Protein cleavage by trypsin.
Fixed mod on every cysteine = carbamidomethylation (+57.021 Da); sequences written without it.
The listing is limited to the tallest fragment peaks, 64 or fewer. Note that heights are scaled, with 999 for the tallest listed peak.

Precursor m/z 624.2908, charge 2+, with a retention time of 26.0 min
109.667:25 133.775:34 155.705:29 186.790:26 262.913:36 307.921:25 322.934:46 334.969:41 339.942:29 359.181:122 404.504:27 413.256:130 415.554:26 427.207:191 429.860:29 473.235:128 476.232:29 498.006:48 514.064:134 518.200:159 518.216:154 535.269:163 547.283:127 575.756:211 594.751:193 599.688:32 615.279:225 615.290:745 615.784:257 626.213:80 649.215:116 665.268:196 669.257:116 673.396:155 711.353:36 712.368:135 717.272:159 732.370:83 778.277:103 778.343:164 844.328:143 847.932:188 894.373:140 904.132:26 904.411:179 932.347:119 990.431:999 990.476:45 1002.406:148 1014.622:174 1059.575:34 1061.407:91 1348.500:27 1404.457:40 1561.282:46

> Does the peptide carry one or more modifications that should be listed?
Yes. The peptide carries the following: phosphorylation on Y7.

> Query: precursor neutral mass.
It comes to 1246.567 Da, via (m/z − 1.00728) × 2.

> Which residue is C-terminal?
That is lysine (K).

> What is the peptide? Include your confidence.
EKPDIFY[+79.9663]QK
Est. probability: 98%
Runners-up: -

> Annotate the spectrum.
| m/z | ion |
|---|---|
| 518.20 | y3 |
| 665.27 | y4 |
| 778.34 | y5 |
| 990.43 | y7 |
| 712.37 | b6-H2O |
| 615.28 | precursor-H2O²⁺ |
| 615.78 | precursor-NH3²⁺ |
| 844.33 | internal PDIFY[+79.9663]Q |

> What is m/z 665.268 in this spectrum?
The peak at m/z 665.268 is assigned to y4, which represents the last 4 residues (FYQK), charge 1+.